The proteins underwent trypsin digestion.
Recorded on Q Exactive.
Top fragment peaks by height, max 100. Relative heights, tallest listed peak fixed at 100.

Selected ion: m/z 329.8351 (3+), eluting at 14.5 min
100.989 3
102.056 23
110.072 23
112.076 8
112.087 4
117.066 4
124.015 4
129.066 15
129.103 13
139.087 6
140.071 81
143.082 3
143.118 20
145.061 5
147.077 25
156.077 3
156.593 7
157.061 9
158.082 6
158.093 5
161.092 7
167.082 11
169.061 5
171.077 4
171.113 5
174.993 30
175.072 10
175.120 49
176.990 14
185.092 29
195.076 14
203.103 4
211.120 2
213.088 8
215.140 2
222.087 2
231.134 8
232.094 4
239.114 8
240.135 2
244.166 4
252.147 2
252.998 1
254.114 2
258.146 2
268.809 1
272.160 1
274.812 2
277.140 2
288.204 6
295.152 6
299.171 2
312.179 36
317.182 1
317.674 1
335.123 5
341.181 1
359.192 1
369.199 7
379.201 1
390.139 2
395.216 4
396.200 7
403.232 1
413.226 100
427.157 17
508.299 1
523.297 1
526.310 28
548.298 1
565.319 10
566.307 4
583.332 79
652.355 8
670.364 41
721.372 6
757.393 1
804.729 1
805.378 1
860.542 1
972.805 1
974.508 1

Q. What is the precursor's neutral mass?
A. The value is 986.483 Da, the product of (m/z − 1.00728) and 3.

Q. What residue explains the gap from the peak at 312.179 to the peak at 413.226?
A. The interval measures 101.047 and matches threonine (T), residue mass 101.048.

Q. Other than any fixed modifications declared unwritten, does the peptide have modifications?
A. None to report.

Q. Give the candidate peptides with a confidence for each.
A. ETSSGLTHR (0.99)

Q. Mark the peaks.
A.
m/z 413.226: y(3)
m/z 583.332: y(5)
m/z 175.120: y(1)
m/z 670.364: y(6)
m/z 312.179: y(2)
m/z 526.310: y(4)
m/z 147.077: int SS-CO
m/z 102.056: a(1)
m/z 110.072: imm. H
m/z 143.118: int GL-CO
m/z 565.319: y(5)-H2O
m/z 175.072: int SS
m/z 157.061: int SS-H2O
m/z 239.114: int TH
m/z 213.088: b(2)-H2O
m/z 652.355: y(6)-H2O
m/z 156.593: y(2)++
m/z 396.200: y(3)-NH3
m/z 295.152: y(2)-NH3
m/z 171.113: int GL
m/z 145.061: int SG
m/z 158.093: y(1)-NH3
m/z 117.066: int SG-CO
m/z 232.094: int SSG
m/z 566.307: y(5)-NH3
m/z 395.216: y(3)-H2O
m/z 203.103: a(2)
m/z 112.087: imm. R-NH3
m/z 215.140: int LT
m/z 240.135: int SGL-H2O
m/z 258.146: int SGL
m/z 211.120: int TH-CO
m/z 508.299: y(4)-H2O
m/z 379.201: y(7)++
m/z 272.160: int GLT
m/z 757.393: y(7)
m/z 359.192: int SGLT